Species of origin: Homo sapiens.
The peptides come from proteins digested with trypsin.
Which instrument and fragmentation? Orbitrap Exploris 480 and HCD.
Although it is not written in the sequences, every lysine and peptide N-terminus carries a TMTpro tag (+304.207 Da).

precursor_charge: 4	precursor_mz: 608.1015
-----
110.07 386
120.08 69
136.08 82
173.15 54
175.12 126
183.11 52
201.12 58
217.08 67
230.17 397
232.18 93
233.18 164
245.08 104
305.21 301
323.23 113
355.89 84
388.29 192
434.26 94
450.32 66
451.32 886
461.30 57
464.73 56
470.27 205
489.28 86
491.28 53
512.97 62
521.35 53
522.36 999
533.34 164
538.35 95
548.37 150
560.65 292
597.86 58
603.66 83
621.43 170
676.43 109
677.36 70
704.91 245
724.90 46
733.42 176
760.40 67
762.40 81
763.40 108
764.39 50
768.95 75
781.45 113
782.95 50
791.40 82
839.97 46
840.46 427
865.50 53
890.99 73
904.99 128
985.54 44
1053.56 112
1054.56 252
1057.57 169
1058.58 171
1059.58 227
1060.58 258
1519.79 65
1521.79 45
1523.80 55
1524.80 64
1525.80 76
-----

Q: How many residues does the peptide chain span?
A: 14 amino acid residues.

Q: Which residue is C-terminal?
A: Lysine, symbol K.

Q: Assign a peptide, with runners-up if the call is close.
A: RKGDEVDGVDEVAK (very high)

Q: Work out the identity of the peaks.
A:
| m/z | ion |
|---|---|
| 451.32 | y(1) |
| 522.36 | y(2) |
| 621.43 | y(3) |
| 865.50 | y(5) |
| 533.34 | b(4)(2+) |
| 355.89 | b(4)(3+) |
| 597.86 | b(5)(2+) |
| 704.91 | b(7)(2+) |
| 470.27 | b(7)(3+) |
| 733.42 | b(8)(2+) |
| 489.28 | b(8)(3+) |
| 782.95 | b(9)(2+) |
| 840.46 | b(10)(2+) |
| 560.65 | b(10)(3+) |
| 904.99 | b(11)(2+) |
| 603.66 | b(11)(3+) |
| 724.90 | b(8)-NH3(2+) |
| 217.08 | int(DE-CO) |
| 245.08 | int(DE) |
| 305.21 | intact tag |